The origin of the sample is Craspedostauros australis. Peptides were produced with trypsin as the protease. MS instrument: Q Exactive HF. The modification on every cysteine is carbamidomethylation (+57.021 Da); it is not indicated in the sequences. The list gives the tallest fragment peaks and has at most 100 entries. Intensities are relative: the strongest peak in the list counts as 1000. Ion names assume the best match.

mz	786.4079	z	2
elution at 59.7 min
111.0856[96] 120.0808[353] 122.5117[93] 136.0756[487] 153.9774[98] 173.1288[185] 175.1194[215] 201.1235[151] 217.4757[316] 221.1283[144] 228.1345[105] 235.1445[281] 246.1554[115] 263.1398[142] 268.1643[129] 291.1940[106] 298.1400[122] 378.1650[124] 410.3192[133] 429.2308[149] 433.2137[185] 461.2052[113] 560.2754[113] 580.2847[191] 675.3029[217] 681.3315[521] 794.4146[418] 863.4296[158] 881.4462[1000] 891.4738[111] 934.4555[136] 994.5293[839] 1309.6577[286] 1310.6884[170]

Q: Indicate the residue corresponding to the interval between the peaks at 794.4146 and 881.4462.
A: The gap comes to 87.0316. The residue that fits is serine (S), residue mass 87.0320.

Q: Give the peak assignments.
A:
120.0808,F immonium
136.0756,Y immonium
173.1288,internal SL-28
175.1194,y1
201.1235,internal SL
235.1445,a2
263.1398,b2
378.1650,b3
429.2308,internal DSLL
433.2137,y4
560.2754,b5-18
580.2847,y5
681.3315,y6
794.4146,y7
863.4296,y8-18
881.4462,y8
891.4738,b8
994.5293,y9
1309.6577,y12

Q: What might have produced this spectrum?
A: VYDSLLSITFGSNR (confident, 99%)

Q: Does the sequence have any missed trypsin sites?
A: No, none.

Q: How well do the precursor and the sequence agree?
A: m/z (calc) = 786.4068; error = +1.4 ppm.

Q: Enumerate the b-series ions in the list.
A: b2, b3 and b8.

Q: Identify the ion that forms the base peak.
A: The signal at m/z 881.4462 is annotated y8: the last 8 residues (SITFGSNR), charge 1+.